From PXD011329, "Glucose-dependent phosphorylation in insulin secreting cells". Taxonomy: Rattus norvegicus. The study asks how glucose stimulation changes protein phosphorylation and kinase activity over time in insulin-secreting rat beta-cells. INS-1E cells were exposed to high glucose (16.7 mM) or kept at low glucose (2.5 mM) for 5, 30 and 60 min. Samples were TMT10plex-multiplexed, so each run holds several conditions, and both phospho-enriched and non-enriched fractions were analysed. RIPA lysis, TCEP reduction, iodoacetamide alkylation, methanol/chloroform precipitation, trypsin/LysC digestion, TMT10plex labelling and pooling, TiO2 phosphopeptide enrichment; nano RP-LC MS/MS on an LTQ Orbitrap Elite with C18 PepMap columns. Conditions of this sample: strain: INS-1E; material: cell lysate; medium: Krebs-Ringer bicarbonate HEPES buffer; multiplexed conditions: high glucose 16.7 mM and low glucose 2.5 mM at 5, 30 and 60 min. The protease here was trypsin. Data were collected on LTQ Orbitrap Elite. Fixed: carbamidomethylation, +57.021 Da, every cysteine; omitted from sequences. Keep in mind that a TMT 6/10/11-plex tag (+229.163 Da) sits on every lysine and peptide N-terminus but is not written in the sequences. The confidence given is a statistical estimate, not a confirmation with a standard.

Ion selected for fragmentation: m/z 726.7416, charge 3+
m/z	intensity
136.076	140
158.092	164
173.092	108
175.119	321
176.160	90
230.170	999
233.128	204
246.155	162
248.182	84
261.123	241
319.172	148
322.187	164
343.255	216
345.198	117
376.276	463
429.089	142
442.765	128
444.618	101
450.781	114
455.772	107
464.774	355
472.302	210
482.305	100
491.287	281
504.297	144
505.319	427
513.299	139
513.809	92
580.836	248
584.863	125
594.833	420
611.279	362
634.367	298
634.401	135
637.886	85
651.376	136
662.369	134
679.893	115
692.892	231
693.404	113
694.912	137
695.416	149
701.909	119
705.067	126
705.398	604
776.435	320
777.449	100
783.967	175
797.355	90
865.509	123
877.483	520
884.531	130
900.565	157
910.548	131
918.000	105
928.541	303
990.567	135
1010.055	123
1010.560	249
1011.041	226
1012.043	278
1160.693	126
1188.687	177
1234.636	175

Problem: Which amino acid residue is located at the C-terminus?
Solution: K, that is, lysine.

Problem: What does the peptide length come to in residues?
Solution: Residue count: 16.

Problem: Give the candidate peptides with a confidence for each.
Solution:
1) REIAGATPYITAAEEK [0.99]

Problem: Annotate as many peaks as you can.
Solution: [(230.17, "whole tag"), (705.40, "y4"), (877.48, "y6"), (376.28, "y1"), (505.32, "y2"), (594.83, "b9++"), (464.77, "b7++"), (776.44, "y5"), (928.54, "b7"), (634.37, "y3"), (692.89, "b11-H2O++"), (504.30, "b8-H2O++"), (136.08, "imm. Y"), (513.30, "b8++"), (651.38, "b10++"), (990.57, "y7"), (455.77, "b7-H2O++")]